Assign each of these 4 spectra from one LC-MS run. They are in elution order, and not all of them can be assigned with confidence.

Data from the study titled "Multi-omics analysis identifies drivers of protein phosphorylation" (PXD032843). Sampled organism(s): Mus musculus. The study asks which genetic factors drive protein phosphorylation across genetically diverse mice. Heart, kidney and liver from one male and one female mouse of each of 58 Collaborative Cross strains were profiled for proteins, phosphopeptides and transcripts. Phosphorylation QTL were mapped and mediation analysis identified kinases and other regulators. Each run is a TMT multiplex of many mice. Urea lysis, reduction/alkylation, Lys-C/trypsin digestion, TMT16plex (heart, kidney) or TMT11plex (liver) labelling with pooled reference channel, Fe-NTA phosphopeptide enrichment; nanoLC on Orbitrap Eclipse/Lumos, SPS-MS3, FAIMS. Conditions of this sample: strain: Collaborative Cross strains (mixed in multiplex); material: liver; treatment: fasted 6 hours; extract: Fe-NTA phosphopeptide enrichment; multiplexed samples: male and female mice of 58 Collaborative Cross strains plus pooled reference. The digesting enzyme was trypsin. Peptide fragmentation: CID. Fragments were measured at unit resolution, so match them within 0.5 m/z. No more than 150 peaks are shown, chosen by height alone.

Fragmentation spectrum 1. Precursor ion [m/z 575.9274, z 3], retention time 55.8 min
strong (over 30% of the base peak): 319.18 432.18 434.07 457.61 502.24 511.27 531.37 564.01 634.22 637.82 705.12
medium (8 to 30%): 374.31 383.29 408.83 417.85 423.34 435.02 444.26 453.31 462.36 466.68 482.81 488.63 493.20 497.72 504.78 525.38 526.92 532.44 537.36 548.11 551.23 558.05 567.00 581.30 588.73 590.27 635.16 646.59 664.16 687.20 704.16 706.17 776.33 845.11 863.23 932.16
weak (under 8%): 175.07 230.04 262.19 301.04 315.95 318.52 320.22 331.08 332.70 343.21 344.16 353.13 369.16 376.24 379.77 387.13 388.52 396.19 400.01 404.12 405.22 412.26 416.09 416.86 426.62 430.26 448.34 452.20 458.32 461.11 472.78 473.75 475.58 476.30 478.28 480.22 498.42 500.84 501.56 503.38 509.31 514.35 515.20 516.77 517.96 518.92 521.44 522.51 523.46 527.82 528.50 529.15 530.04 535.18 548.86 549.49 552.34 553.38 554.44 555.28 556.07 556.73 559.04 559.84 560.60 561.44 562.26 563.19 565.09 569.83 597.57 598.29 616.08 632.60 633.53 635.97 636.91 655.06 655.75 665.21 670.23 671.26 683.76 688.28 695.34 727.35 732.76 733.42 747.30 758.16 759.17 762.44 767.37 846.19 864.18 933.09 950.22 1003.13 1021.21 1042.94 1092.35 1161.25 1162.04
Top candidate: [+229.1629]-T[+79.9663]AS[+79.9663]LTSAASIDGSR
Certainty: very strong, 98%
Alternative assignments: nothing close
Calculated mass: 1724.7586 Da
Intensity explained: 46%
Protein match: Protein NDRG2 (Ndrg2, Q9QYG0)
Fragment matches: 175.07 [y1]; 301.04 [y3-18]; 319.18 [y3]; 416.09 [y4-18]; 432.18 [y9^2+]; 434.07 [y4]; 435.02 [y4 iso1]; 462.36 [b7-98^2+]; 482.81 [y10^2+]; 497.72 [b8-98^2+]; 502.24 [b7-18^2+]; 511.27 [b7^2+]; 529.15 [y5-18]; 581.30 [b9-18^2+]; 590.27 [b9^2+]; 634.22 [y6]; 635.16 [y6 iso1]; 637.82 [b10-18^2+]; 646.59 [b10^2+]; 664.16 [b4-98]; 665.21 [b4-98 iso1]; 687.20 [y7-18]; 688.28 [y7-18 iso1]; 704.16 [b11^2+]; 705.12 [y7]; 706.17 [y7 iso1]; 776.33 [y8]; 863.23 [b5 or y9]; 950.22 [b6]; 1021.21 [b7]; 1092.35 [b8]

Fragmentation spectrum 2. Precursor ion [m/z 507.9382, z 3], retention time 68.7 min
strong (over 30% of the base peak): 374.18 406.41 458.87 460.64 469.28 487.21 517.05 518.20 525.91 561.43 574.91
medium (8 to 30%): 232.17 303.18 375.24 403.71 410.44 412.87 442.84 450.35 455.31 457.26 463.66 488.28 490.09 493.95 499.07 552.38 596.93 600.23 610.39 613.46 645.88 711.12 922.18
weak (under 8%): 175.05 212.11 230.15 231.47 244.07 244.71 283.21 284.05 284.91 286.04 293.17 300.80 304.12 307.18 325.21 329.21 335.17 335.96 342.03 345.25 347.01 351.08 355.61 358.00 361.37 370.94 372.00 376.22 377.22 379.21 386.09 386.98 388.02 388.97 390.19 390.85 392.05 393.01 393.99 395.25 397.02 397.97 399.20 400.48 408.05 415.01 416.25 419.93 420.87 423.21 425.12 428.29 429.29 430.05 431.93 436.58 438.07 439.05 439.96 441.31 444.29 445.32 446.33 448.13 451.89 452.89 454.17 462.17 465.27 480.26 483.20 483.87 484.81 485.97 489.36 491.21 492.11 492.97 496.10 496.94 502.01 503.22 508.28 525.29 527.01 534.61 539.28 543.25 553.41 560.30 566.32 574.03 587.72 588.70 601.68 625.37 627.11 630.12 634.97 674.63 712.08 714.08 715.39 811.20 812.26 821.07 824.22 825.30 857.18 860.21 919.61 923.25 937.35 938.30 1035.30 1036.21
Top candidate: [+229.1629]-VQSS[+79.9663]PNLLAAGR
Certainty: strong, 85%
Alternative assignments: [+229.1629]-VQS[+79.9663]SPNLLAAGR - very weak, 10%
Calculated mass: 1520.7915 Da
Intensity explained: 53%
Protein match: Sorbin and SH3 domain-containing protein 2 (Sorbs2, Q3UTJ2)
Fragment matches under the best match: 232.17 [y2]; 303.18 [y3]; 329.21 [b1]; 374.18 [y4]; 375.24 [y4 iso1]; 406.41 [y8^2+]; 412.87 [b6-98^2+]; 457.26 [b2]; 469.28 [y5-18 or b7-98^2+]; 487.21 [y5]; 488.28 [y5 iso1]; 490.09 [y9^2+]; 518.20 [b7^2+]; 525.91 [b8-98^2+]; 561.43 [b9-98^2+]; 574.91 [b8^2+]; 596.93 [b10-98^2+]; 600.23 [y6]; 610.39 [b9^2+]; 613.46 [b4-98]; 645.88 [b10^2+]; 711.12 [b4]; 712.08 [b4 iso1]; 922.18 [b6]; 923.25 [b6 iso1]

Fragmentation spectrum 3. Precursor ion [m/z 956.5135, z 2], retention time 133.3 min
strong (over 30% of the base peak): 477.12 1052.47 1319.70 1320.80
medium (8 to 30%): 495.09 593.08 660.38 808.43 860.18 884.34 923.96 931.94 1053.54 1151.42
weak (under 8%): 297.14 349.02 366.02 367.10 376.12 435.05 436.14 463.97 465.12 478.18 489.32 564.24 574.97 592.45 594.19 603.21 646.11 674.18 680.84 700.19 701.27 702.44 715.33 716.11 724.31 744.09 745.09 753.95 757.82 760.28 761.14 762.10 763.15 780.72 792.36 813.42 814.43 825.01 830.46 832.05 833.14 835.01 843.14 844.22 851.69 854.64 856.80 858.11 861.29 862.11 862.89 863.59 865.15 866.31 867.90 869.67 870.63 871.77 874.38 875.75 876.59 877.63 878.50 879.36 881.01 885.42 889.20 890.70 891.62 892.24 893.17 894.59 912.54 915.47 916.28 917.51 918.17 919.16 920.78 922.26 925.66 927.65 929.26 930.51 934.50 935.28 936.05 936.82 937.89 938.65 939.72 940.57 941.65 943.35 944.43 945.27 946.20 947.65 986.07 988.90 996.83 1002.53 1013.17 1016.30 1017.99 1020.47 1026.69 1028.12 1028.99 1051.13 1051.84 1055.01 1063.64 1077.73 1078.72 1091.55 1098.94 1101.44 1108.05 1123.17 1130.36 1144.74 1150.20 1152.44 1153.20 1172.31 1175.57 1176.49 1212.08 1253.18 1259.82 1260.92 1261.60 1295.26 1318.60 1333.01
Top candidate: [+42.0106]-SS[+79.9663]PAQPAVPAPLANLK[+229.1629]
Certainty: strong, 90%
Alternative assignments: [+42.0106]-S[+79.9663]SPAQPAVPAPLANLK[+229.1629] - very weak, 10%
Calculated mass: 1911.0070 Da
Intensity explained: 54%
Protein match: Aldehyde dehydrogenase, cytosolic 1 (Aldh1a7, O35945)
Fragment matches under the best match: 366.02 [a3]; 376.12 [y1]; 465.12 [b4]; 495.09 [b5-98]; 574.97 [b5-18]; 593.08 [b5]; 594.19 [b5 iso1]; 660.38 [y11^2+]; 674.18 [y4]; 744.09 [b7-17]; 745.09 [b7-17 iso1]; 761.14 [b7]; 762.10 [b8-98]; 763.15 [b8-98 iso1]; 808.43 [y14^2+]; 860.18 [b8]; 861.29 [b8 iso1]; 884.34 [y6]; 885.42 [y6 iso1]; 930.51 [b10-98]; 1052.47 [y8]; 1053.54 [y8 iso1]; 1151.42 [y9]; 1152.44 [y9 iso1]; 1319.70 [y11]; 1320.80 [y11 iso1]

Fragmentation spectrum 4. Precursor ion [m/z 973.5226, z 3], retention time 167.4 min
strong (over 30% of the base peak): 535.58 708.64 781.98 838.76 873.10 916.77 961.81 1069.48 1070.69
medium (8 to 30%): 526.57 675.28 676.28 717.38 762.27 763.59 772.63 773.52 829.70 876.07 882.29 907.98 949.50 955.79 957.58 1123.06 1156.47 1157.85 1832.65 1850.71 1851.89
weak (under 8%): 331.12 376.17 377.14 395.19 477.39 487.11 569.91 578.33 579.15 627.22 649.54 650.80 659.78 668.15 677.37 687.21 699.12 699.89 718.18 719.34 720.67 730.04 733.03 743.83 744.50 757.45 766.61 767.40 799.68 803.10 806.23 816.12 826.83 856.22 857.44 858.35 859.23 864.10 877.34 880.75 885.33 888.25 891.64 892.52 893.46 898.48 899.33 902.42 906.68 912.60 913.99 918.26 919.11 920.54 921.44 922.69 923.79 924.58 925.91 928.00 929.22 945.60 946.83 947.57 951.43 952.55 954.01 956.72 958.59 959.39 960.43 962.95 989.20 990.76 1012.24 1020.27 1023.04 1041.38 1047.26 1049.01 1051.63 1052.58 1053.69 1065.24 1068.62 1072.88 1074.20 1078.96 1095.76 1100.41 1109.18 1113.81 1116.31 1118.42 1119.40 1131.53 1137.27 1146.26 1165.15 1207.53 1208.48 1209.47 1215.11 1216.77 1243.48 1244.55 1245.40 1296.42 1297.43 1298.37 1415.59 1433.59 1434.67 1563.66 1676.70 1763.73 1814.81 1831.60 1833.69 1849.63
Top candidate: [+229.1629]-TPS[+79.9663]PLALEDTVELSSPPLSPTTK[+229.1629]
Certainty: moderate, 75%
Alternative assignments: [+229.1629]-T[+79.9663]PSPLALEDTVELSSPPLSPTTK[+229.1629] - very weak, 20%
Protein match: Lymphocyte-specific protein 1 (Lsp1, P19973)
Fragment matches under the best match: 331.12 [b1]; 376.17 [y1]; 535.58 [y8^2+]; 578.33 [y3]; 675.28 [y4]; 676.28 [y4 iso1]; 708.64 [b11-18^2+]; 717.38 [b11^2+]; 762.27 [y5]; 772.63 [b12-18^2+]; 781.98 [b12^2+]; 829.70 [b13-18^2+ or b13-17^2+]; 838.76 [b13^2+]; 873.10 [b14-18^2+]; 876.07 [b6 or b15-98^2+]; 882.29 [b14^2+]; 916.77 [b15-18^2+]; 1069.48 [y8]; 1118.42 [b8]; 1119.40 [b8 iso1]; 1123.06 [b19^2+]; 1156.47 [y9]; 1243.48 [y10]; 1433.59 [b11]; 1434.67 [b11 iso1]; 1849.63 [b15]